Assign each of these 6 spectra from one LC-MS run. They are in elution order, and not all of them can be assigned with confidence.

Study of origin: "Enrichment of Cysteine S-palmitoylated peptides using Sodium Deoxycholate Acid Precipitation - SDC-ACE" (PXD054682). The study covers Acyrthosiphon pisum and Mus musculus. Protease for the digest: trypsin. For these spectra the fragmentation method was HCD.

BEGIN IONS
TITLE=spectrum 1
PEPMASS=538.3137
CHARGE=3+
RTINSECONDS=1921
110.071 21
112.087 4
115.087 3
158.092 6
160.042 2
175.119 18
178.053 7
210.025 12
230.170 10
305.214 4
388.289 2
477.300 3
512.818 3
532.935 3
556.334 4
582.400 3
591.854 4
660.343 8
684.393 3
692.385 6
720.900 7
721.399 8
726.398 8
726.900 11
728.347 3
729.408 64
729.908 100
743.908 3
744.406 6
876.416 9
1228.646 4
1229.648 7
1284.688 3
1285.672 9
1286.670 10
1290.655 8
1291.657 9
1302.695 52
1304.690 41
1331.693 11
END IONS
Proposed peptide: [TMTpro]-K[TMTpro]SEASAQGAR (90%)
Calculated mass: 1611.9190 Da | Precursor error: +0.2 ppm | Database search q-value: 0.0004 | Protein match: Major facilitator superfamily domain containing 4B5 (Mfsd4b5, E9PYY6)
Explained peaks:
y1+: 175.12
y9+: 876.42
y7+: 660.34
y1-NH3+: 158.09
b5++: 556.33
b6++: 591.85
intact tag: 305.21
R-NH3 immonium: 112.09
b4++: 512.82
b8++: 684.39
b3++: 477.30

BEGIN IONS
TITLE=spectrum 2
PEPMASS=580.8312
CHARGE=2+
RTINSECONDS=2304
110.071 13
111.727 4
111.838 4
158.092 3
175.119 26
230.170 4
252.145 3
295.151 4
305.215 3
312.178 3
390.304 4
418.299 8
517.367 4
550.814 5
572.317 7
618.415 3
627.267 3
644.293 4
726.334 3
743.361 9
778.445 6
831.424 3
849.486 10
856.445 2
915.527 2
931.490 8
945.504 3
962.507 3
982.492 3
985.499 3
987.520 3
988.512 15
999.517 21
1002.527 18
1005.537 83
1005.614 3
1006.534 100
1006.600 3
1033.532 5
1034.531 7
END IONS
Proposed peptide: [TMTpro]-IVTC[Carbamidomethyl]AHR (99%)
Calculated mass: 1159.6457 Da | Precursor error: +1.9 ppm | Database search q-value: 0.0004 | Protein match: Integrin alpha-7 (Itga7, Q61738)
Explained peaks:
y1+: 175.12
H immonium: 110.07
b5+: 849.49
y6+: 743.36
b1+: 418.30
p-NH3++: 572.32
b4+: 778.45
b2+: 517.37
y2-NH3+: 295.15
y5+: 644.29
a1+: 390.30
y1-NH3+: 158.09
y5-NH3+: 627.27
y2+: 312.18
y6-NH3+: 726.33
intact tag: 305.22
b3+: 618.42

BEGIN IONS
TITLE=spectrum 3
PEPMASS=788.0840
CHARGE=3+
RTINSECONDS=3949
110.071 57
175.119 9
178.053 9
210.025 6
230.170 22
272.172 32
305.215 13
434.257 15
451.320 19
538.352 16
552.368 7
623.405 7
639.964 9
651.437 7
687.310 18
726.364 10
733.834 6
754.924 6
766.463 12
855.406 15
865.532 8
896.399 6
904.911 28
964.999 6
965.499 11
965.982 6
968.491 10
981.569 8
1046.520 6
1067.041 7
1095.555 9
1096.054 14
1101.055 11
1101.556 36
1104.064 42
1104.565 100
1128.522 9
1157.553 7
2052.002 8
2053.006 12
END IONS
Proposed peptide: [TMTpro]-EYEELC[Carbamidomethyl]PRGPGFATK[TMTpro] (99%)
Calculated mass: 2361.2284 Da | Precursor error: +0.7 ppm | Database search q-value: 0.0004 | Protein match: Fibrillin-1 (Fbn1, Q61554)
Explained peaks:
y1+: 451.32
b4+: 855.41
b1+: 434.26
intact tag: 305.22
y14++ iso1: 965.50
b5+: 968.49
b3+: 726.36
b6+: 1128.52
y7+: 981.57
y2+: 552.37
y3+: 623.41
y14++: 965.00

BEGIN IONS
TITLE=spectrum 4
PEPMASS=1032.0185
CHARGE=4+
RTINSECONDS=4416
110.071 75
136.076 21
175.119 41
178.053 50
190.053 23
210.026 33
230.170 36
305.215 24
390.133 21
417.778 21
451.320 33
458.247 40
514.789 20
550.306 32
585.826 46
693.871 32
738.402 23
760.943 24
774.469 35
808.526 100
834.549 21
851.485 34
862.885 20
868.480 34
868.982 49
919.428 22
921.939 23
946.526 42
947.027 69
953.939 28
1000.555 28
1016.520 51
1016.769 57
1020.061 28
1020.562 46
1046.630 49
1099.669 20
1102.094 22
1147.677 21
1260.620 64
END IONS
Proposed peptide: [Acetyl]-M[Oxidation]EAAHSK[TMTpro]STEEC[Carbamidomethyl]LSYFGVSETTGLTPDQVK[TMTpro]R (90%)
Calculated mass: 4124.0328 Da | Precursor error: +2.9 ppm | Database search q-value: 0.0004 | Protein match: Sarcoplasmic/endoplasmic reticulum calcium ATPase 1 (Atp2a1, Q8R429)
Explained peaks:
H immonium: 110.07
y15++ iso1: 947.03
y6+: 1046.63
y13++ iso1: 868.98
y16++ iso1: 1020.56
y15++: 946.53
y1+: 175.12
y13++: 868.48
y16++: 1020.06
intact tag: 305.22
b1+: 190.05
Y immonium: 136.08
y4++: 417.78
y4+: 834.55
y7+: 1147.68
b3+: 390.13

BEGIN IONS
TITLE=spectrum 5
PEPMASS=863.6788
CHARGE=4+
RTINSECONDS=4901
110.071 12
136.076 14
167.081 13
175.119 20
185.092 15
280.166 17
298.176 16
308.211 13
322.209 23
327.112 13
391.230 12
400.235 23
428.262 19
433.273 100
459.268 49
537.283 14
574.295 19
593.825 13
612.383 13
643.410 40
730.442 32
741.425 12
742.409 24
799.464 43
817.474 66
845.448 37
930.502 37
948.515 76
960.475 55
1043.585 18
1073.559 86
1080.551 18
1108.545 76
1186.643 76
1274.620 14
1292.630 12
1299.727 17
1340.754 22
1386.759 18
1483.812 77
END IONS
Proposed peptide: [TMTpro]-AQLESLIEHC[Carbamidomethyl]HQLVDQC[Carbamidomethyl]C[Carbamidomethyl]NAEALPVGR (60%); else other (40%)
Explained peaks:
y1+: 175.12
y4+: 428.26
y6-NH3++: 298.18
y6+: 612.38
H immonium: 110.07
y7+: 741.43

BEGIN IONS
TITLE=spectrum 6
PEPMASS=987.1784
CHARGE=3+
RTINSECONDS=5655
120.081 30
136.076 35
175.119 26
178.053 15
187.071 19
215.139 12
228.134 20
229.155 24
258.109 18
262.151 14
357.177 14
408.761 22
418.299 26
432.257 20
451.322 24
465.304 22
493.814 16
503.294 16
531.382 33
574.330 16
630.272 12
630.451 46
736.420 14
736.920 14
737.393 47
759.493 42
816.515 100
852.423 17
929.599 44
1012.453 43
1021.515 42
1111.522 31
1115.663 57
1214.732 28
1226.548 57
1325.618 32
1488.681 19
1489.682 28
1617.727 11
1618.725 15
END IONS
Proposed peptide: [TMTpro]-ILVEGIGEVQEYVDVC[Carbamidomethyl]DYAAGLSR (99%)
Calculated mass: 2958.4969 Da | Precursor error: +5.6 ppm | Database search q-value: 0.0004 | Protein match: Alpha-aminoadipic semialdehyde dehydrogenase (Aldh7a1, Q9DBF1)
Explained peaks:
b5+: 816.52
y11+: 1226.55
b8+: 1115.66
y7+: 737.39
b3+: 630.45
b6+: 929.60
y9+: 1012.45
b4+: 759.49
Y immonium: 136.08
b2+: 531.38
y12+: 1325.62
y10+: 1111.52
b9+: 1214.73
y13+ iso1: 1489.68
b1+: 418.30
y1+: 175.12
int VQ: 228.13
y4+: 432.26
int EG: 187.07
y13+: 1488.68
int QE: 258.11
y8+: 852.42
y6+: 574.33
y5+: 503.29
y14+ iso1: 1618.73
int EVQ: 357.18
y2+: 262.15
y14+: 1617.73